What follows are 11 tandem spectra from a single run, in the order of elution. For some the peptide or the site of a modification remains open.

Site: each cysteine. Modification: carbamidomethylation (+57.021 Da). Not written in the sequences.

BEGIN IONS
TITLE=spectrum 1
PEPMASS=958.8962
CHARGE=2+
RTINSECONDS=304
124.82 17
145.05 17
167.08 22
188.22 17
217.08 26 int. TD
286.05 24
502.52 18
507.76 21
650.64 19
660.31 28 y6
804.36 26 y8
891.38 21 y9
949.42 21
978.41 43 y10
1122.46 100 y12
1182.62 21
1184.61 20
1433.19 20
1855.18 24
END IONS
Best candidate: EFTDSNTGSSSGSGNNNNK - very likely

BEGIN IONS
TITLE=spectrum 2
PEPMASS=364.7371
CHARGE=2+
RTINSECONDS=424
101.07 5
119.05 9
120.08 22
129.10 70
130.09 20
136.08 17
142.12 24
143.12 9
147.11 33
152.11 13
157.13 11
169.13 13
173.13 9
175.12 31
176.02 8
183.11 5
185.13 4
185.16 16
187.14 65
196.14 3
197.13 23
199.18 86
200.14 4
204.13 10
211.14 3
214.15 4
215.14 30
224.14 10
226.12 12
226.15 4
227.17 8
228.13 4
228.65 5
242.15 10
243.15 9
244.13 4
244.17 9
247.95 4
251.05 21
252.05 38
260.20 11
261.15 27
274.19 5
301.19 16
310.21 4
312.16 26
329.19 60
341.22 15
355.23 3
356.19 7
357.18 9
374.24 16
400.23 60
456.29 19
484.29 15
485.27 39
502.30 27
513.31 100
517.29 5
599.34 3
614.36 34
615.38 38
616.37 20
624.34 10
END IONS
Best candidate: no reliable match

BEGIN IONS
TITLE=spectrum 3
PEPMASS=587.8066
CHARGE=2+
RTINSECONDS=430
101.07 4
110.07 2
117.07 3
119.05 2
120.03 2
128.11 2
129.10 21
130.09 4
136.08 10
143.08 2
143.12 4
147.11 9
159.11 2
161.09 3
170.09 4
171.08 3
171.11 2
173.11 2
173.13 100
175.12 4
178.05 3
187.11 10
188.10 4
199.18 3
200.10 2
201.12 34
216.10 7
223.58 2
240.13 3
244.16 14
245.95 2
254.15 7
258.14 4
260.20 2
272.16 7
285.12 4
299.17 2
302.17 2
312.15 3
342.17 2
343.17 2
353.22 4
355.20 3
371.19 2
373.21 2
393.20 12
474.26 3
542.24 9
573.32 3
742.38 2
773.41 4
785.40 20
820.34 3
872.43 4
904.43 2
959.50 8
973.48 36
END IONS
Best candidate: unassigned

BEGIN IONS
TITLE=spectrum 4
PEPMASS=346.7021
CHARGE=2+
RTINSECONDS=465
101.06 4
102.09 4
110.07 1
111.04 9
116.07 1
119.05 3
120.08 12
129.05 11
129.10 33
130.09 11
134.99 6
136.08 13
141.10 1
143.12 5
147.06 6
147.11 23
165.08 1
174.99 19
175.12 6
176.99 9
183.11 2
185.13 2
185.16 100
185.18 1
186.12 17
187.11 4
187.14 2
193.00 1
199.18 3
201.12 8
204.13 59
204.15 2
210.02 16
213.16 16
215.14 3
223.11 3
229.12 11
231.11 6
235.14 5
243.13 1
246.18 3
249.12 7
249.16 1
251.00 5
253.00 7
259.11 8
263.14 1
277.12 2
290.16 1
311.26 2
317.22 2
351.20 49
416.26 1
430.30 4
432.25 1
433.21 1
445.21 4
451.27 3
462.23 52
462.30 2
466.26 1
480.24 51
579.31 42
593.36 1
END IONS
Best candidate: no confident match

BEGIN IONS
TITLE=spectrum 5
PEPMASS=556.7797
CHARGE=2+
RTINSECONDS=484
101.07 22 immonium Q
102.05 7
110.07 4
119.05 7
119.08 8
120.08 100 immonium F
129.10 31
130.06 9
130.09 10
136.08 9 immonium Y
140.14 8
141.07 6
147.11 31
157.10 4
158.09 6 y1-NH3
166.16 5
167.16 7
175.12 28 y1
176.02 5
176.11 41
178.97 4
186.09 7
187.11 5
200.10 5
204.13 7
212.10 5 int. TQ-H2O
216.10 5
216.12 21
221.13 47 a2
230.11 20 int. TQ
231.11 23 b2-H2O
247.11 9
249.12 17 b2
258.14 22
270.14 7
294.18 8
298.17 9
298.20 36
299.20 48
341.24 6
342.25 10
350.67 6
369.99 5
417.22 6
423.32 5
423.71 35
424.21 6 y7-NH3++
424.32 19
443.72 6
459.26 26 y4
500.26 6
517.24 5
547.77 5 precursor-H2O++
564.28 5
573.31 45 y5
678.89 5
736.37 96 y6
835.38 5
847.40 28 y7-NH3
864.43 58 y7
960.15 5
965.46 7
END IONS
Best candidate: FTQYNGNIR - very likely

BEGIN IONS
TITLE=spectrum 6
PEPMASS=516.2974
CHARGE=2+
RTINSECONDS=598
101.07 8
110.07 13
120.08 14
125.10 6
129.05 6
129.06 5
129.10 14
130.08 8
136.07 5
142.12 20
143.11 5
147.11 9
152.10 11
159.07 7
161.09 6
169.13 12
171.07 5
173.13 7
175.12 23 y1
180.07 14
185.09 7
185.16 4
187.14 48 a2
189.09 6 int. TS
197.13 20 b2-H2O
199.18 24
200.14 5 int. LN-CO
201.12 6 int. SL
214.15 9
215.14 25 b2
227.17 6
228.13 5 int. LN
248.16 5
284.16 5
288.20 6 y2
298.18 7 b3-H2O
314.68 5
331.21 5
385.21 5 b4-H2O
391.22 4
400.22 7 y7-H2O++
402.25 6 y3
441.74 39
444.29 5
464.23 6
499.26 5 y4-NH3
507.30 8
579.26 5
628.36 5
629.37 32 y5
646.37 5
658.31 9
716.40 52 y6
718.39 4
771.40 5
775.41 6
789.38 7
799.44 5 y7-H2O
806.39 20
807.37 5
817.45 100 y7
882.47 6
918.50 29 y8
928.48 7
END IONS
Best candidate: LTTSLNNLR - near certain

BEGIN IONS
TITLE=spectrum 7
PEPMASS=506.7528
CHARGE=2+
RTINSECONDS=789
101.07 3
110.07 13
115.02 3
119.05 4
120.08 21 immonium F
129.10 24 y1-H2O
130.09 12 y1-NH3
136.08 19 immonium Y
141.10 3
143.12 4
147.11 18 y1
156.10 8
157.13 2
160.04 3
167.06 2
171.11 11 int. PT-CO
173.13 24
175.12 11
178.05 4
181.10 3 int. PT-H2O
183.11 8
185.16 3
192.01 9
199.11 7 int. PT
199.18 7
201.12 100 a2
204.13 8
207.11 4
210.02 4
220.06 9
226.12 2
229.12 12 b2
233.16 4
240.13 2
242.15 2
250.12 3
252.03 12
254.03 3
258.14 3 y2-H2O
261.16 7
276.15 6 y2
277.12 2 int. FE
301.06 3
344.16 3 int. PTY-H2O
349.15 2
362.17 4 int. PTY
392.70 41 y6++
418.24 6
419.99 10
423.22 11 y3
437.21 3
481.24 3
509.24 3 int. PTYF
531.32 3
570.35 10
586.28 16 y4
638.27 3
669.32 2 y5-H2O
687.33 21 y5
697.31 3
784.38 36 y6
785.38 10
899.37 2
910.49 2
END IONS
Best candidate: DIPTYFEK - very likely

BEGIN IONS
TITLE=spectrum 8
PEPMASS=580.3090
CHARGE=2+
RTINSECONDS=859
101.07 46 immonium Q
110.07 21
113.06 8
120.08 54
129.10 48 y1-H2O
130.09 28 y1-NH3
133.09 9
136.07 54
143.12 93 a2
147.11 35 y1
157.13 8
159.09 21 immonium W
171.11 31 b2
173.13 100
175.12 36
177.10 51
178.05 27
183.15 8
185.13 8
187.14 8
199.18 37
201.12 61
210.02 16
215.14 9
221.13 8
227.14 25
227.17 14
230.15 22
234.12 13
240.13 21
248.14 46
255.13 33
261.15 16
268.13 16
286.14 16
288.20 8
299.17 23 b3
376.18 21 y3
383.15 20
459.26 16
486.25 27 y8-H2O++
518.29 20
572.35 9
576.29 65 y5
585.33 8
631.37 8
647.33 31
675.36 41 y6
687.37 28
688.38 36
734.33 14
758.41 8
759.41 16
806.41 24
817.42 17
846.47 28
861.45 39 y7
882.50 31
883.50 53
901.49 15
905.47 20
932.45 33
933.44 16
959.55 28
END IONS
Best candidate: GLQWVSLNDK - very likely

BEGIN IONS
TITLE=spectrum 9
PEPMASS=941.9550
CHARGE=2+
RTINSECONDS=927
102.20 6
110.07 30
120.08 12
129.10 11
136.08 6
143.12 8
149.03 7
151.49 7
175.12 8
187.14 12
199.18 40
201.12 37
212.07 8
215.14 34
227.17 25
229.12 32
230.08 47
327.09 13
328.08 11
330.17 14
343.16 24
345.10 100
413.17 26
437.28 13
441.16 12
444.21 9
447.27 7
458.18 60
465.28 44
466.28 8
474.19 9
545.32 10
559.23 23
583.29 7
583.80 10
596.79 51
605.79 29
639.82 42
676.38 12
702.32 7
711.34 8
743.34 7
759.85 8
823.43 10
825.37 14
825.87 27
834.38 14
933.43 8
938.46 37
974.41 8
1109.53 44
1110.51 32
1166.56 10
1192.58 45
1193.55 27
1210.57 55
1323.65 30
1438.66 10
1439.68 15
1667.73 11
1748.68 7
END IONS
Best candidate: none found

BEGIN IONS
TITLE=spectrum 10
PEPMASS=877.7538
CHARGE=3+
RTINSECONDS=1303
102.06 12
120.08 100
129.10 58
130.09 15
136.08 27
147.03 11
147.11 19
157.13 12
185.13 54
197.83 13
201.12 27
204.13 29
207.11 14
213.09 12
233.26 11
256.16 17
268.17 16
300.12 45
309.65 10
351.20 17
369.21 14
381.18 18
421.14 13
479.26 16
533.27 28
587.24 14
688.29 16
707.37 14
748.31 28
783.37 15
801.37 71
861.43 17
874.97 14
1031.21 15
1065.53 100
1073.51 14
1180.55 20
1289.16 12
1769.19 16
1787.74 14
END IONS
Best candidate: unidentified

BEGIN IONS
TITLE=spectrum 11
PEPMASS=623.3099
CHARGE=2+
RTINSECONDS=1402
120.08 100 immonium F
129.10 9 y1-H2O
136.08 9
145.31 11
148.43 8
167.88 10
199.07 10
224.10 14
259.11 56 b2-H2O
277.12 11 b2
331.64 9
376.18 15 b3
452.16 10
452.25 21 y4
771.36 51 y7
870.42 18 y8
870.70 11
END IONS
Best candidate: (+42.01)-SFVVGFDFGTK - very likely

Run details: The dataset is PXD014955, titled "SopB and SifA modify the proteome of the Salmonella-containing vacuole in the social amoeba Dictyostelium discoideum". The study covers Dictyostelium discoideum and Salmonella enterica subsp. enterica serovar Typhimurium str. 14028S. The proteins had been digested by trypsin. Spectra from Q Exactive, fragmentation method HCD.